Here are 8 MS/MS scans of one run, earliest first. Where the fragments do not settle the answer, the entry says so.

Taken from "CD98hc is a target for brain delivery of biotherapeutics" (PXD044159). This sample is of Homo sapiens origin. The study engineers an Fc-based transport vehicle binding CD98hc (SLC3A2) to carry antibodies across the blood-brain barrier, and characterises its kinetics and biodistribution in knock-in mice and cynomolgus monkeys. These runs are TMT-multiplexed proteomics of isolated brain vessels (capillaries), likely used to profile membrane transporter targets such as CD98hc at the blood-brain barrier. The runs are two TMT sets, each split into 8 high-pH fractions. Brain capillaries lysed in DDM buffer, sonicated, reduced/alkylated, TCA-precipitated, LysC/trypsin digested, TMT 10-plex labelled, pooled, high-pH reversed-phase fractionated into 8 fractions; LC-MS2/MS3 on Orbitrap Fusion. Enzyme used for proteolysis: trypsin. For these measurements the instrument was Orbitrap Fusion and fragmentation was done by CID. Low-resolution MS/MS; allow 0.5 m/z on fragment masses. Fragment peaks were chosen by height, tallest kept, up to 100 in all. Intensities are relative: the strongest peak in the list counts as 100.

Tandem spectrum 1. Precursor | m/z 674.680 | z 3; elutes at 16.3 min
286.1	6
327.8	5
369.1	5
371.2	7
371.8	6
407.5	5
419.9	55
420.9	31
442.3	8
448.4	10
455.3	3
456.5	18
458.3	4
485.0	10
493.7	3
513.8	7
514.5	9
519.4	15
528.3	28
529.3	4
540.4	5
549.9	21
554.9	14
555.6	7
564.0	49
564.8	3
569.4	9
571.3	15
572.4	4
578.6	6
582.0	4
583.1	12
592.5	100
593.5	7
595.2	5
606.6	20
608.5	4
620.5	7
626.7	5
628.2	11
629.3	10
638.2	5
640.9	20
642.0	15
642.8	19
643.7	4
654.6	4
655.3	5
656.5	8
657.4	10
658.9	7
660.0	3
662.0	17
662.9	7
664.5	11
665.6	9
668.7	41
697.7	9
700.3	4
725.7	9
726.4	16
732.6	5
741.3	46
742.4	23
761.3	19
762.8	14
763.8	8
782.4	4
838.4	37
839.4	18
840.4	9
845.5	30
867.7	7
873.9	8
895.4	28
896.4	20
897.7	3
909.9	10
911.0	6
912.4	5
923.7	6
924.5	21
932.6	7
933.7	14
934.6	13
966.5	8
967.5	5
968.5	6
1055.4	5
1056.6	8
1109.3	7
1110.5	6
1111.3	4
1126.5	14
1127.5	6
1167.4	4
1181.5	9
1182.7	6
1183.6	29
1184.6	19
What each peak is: none made
Putative peptide: no reliable match

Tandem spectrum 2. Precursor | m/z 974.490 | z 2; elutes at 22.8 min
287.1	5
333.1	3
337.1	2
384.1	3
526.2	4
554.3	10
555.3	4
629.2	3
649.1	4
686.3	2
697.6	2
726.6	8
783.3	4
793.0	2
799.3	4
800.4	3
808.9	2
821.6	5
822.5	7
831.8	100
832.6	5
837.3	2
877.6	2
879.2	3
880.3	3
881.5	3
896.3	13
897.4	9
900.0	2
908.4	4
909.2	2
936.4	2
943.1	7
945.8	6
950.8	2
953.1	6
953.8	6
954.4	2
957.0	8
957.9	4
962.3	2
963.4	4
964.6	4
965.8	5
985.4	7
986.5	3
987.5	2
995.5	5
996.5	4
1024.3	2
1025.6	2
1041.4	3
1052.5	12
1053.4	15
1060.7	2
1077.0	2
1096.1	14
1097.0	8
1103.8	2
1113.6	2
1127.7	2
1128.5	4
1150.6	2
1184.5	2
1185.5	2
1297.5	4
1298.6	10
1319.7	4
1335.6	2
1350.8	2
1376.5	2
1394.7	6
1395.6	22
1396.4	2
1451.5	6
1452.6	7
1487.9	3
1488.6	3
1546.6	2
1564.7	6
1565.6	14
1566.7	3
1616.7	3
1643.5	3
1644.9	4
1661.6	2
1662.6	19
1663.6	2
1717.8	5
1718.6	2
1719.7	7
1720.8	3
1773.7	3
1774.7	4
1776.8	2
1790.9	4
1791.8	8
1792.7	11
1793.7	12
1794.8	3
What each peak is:
mz,ion
333.1,y3
629.2,y7
686.3,y8
799.3,y9
896.3,y10
1297.5,y15
1394.7,y16
1451.5,y17
726.6,y17^2
1564.7,y18
1661.6,y19
831.8,y19^2
287.1,b1
384.1,b2
554.3,b4
821.6,b7
908.4,b8
995.5,b9
1052.5,b10
1319.7,b13
1773.7,b19
1376.5,y16-18
526.2,a4
880.3,a8
555.3,b4 13C
897.4,y10 13C
909.2,b8 13C
996.5,b9 13C
1774.7,b19 13C
Putative peptide: [TMT6plex]-GPP[Oxidation]GPP[Oxidation]GSSGPP[Oxidation]GPAGATGR
Confidence in the match: likely, 70%
Competing matches: none of these (long shot, 30%)

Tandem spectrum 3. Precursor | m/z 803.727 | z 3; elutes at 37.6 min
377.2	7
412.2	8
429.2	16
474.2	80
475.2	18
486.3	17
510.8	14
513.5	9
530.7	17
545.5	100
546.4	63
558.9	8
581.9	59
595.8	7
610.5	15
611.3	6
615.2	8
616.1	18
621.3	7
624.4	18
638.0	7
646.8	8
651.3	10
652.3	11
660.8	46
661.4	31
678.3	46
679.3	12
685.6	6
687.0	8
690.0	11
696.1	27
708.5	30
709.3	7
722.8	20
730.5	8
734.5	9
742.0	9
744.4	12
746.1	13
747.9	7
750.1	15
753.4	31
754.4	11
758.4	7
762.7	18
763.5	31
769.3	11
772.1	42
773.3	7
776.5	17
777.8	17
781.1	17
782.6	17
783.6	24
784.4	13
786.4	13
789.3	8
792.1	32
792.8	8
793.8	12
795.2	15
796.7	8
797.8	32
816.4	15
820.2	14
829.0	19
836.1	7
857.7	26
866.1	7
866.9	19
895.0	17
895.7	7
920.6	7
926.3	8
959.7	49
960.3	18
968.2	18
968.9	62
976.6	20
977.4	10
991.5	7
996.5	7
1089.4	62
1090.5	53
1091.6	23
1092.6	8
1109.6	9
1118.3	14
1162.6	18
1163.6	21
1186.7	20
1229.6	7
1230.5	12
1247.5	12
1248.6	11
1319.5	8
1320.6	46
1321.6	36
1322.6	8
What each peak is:
mz,ion
474.2,y4
621.3,y5
678.3,y6
1089.4,y10
545.5,y10^2
595.8,y11^2
1247.5,y12
624.4,y12^2
829.0,y17^2
429.2,b3
486.3,b4
753.4,b7
1162.6,b12
581.9,b12^2
610.5,b13^2
1320.6,b14
660.8,b14^2
746.1,b16^2
866.9,b18^2
895.0,b19^2
968.9,b20^2
1118.3,b23^2
789.3,y7-17
1229.6,y12-18
1230.5,y12-17
708.5,b15-18^2
959.7,b20-18^2
797.8,precursor-18^3
475.2,y4 13C
679.3,y6 13C
754.4,b7 13C
1090.5,y10 13C
1248.6,y12 13C
1321.6,b14 13C
Putative peptide: [TMT6plex]-GAAGPP[Oxidation]GPP[Oxidation]GAAGTP[Oxidation]GLQGM[Oxidation]P[Oxidation]GER
Confidence in the match: toss-up, 60%
Competing matches: [TMT6plex]-GAAGPP[Oxidation]GP[Oxidation]PGAAGTP[Oxidation]GLQGM[Oxidation]P[Oxidation]GER (long shot, 10%); none of these (long shot, 30%)
Same sequence; the site is what is uncertain.

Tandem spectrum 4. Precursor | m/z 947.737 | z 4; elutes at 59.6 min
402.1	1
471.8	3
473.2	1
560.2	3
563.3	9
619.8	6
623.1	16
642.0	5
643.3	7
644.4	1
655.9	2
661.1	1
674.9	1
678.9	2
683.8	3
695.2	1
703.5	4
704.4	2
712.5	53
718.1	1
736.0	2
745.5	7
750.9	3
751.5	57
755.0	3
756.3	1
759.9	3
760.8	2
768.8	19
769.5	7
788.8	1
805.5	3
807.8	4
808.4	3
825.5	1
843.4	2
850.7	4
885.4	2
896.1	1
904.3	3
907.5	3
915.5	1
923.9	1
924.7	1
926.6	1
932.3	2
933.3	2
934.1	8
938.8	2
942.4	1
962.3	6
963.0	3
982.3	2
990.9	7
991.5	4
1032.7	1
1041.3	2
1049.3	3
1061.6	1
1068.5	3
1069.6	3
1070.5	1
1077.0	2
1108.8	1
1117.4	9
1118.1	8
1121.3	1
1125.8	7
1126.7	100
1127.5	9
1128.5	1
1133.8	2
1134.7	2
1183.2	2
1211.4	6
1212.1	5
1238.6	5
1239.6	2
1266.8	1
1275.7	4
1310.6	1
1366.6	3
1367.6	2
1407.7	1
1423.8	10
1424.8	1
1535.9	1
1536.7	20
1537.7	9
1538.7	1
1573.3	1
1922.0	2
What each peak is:
mz,ion
643.3,y4
471.8,y7^2
736.0,y10^2
934.1,y14^2
990.9,y16^2
1126.7,y19^2
751.5,y19^3
1183.2,y20^2
1212.1,y21^2
1275.7,y22^2
850.7,y22^3
560.2,b4
1068.5,b9
563.3,b10^2
1238.6,b11
1366.6,b12
712.5,b13^2
1536.7,b14
768.8,b14^2
1117.4,y19-18^2
1423.8,b26^2 or b13
644.4,y4 13C
1069.6,b9 13C
1239.6,b11 13C
1367.6,b12 13C
1537.7,b14 13C
Putative peptide: [TMT6plex]-GDTGP[Oxidation]P[Oxidation]GPQGLQGLP[Oxidation]GTGGPP[Oxidation]GENGK[TMT6plex]P[Oxidation]GEP[Oxidation]GPK[TMT6plex]
Confidence in the match: toss-up, 60%
Competing matches: [TMT6plex]-GDTGPP[Oxidation]GP[Oxidation]QGLQGLP[Oxidation]GTGGPP[Oxidation]GENGK[TMT6plex]P[Oxidation]GEP[Oxidation]GPK[TMT6plex] (long shot, 5%); none of these (long shot, 35%)
Same sequence; the site is what is uncertain.

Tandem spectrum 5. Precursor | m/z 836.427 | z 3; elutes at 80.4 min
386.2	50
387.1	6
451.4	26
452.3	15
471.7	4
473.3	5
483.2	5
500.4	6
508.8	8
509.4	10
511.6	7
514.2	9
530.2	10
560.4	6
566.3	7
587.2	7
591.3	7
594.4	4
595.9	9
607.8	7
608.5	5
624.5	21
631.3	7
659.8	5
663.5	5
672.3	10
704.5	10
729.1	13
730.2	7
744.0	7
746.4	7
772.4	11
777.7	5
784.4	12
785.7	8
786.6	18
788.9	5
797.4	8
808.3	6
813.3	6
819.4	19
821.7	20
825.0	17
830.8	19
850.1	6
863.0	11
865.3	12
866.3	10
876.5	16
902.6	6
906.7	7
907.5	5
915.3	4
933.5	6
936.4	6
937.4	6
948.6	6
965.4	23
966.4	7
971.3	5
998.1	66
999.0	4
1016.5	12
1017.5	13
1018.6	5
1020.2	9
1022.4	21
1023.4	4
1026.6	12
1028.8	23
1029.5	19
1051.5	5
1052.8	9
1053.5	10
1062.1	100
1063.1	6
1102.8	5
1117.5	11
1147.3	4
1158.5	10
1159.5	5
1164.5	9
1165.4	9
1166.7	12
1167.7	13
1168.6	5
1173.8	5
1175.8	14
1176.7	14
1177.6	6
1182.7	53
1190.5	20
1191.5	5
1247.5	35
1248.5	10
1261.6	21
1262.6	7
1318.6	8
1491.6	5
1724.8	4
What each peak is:
mz,ion
451.4,y3
566.3,y4
808.3,y6
865.3,y7
936.4,y8
1051.5,y9
1165.4,y10
1491.6,y13
746.4,y13^2
902.6,b3
1016.5,b4
508.8,b4^2
729.1,b8^2
786.6,b9^2
1028.8,b14^2
1102.8,b15^2
1020.2,b14-18^2
830.8,precursor-18^3
Putative peptide: [TMT6plex]-K[TMT6plex]WENPTQNN[Deamidated]AGLEDFER
Confidence in the match: toss-up, 60%
Competing matches: [TMT6plex]-K[TMT6plex]WENPTQ[Deamidated]NNAGLEDFER (long shot, 20%); [TMT6plex]-K[TMT6plex]WEN[Deamidated]PTQNNAGLEDFER (long shot, 5%); [TMT6plex]-K[TMT6plex]WENPTQN[Deamidated]NAGLEDFER (long shot, 5%)
Same sequence; the site is what is uncertain.
Taxon: Homo sapiens

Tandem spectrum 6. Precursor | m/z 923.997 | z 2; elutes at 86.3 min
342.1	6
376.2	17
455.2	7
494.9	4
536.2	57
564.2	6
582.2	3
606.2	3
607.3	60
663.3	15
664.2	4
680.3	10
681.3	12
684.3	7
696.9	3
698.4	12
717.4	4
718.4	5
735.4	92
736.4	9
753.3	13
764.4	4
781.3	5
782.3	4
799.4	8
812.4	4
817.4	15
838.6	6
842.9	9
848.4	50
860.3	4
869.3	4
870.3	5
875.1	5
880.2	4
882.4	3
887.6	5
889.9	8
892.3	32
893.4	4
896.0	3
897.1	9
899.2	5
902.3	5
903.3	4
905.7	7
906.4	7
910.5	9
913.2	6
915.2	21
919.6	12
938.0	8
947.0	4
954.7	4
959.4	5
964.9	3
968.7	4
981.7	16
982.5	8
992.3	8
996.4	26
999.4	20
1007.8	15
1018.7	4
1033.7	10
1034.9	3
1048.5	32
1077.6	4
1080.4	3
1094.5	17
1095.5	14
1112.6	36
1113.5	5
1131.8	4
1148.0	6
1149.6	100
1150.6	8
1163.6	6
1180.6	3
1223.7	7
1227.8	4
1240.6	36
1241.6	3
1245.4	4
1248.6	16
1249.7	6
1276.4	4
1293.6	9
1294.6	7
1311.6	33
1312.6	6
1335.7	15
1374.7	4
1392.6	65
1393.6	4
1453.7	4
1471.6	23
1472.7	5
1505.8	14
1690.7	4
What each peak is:
mz,ion
376.2,y1
536.2,y2
607.3,y3
735.4,y4
848.4,y5
919.6,y6
1048.5,y7
1149.6,y8
1248.6,y9
1335.7,y10
1392.6,y11
696.9,y11^2
1505.8,y12
753.3,y12^2
817.4,y13^2
342.1,b3
455.2,b4
698.4,b7
799.4,b8
999.4,b10
1112.6,b11
1240.6,b12
1311.6,b13
1471.6,b14
717.4,y4-18
1374.7,y11-18
582.2,b6-17
680.3,b7-18
681.3,b7-17
781.3,b8-18
910.5,b9-18
1094.5,b11-18
1223.7,b12-17
1293.6,b13-18
1453.7,b14-18
915.2,precursor-18^2
736.4,y4 13C
1113.5,b11 13C
1150.6,y8 13C
1241.6,b12 13C
1249.7,y9 13C
1312.6,b13 13C
1393.6,y11 13C
1472.7,b14 13C
Putative peptide: VNQIGSVTEAIQAC[Carbamidomethyl]K[TMT6plex]
Confidence in the match: near certain, 99%
Chemical formula: C75[13C]4H136N21[15N]O26S
Taxon: Homo sapiens

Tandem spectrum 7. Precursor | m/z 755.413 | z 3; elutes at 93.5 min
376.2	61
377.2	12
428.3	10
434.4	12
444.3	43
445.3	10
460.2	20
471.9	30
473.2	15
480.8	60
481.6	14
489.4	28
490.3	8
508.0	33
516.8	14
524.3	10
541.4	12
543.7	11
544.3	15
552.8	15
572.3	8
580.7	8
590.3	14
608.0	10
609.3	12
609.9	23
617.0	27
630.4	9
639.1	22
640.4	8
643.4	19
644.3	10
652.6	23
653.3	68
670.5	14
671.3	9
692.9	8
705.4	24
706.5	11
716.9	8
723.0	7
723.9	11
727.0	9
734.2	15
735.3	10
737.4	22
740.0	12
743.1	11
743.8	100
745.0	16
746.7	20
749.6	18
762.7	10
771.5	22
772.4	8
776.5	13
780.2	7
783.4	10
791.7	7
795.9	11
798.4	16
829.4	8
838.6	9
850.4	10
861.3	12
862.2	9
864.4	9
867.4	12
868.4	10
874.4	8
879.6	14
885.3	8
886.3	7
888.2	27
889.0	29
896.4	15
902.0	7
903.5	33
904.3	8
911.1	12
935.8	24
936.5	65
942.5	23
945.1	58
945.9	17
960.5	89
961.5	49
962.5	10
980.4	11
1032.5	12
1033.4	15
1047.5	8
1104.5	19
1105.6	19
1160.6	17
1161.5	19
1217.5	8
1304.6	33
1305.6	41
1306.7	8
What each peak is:
mz,ion
376.2,y1
489.4,y2
590.3,y3
705.4,y4
776.5,y5
960.5,y7
480.8,y7^2
1047.5,y8
524.3,y8^2
1104.5,y9
552.8,y9^2
617.0,y10^2
911.1,y15^2
444.3,b2
541.4,b3
798.4,b5
1032.5,b7
1160.6,b8
580.7,b8^2
1217.5,b9
609.3,b9^2
1304.6,b10
653.3,b10^2
945.1,b16^2
942.5,y7-18
902.0,y15-18^2
749.6,precursor-18^3
377.2,y1 13C
445.3,b2 13C
490.3,y2 13C
706.5,y4 13C
961.5,y7 13C
Putative peptide: [TMT6plex]-TIPEQSFQGSPSADTLK[TMT6plex]
Confidence in the match: near certain, 99%
Chemical formula: C94[13C]8H164N22[15N]2O33
Taxon: Homo sapiens
Cleavage: one end was not made by the enzyme

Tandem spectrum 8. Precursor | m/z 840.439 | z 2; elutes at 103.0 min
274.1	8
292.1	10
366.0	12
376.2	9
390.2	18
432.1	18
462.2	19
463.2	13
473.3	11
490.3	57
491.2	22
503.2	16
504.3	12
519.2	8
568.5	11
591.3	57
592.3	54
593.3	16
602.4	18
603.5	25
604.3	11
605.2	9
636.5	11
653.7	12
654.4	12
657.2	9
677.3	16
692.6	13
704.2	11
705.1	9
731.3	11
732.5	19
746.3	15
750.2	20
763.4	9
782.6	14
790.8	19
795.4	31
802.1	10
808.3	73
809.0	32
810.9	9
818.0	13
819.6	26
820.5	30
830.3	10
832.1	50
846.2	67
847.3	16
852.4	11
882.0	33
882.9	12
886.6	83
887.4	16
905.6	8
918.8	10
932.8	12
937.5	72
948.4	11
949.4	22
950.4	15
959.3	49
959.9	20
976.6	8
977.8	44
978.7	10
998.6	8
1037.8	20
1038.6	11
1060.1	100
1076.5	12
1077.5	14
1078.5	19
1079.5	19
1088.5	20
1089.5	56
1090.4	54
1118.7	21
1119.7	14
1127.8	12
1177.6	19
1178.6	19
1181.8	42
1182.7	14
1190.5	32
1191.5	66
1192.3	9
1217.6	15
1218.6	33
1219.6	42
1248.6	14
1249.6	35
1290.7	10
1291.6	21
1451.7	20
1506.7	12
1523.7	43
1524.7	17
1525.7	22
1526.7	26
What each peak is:
mz,ion
274.1,y2
591.3,y5
763.4,y7
949.4,y9
1078.5,y10
1177.6,y11
1290.7,y12
390.2,b1
503.2,b2
602.4,b3
731.3,b4
846.2,b5
1089.5,b8
847.3,b5 13C
950.4,y9 13C
Putative peptide: [TMT6plex]-C[Carbamidomethyl]LVEN[Deamidated]AGDVAFVR
Confidence in the match: very likely, 95%
Chemical formula: C70[13C]4H119N18[15N]O23S
Taxon: Homo sapiens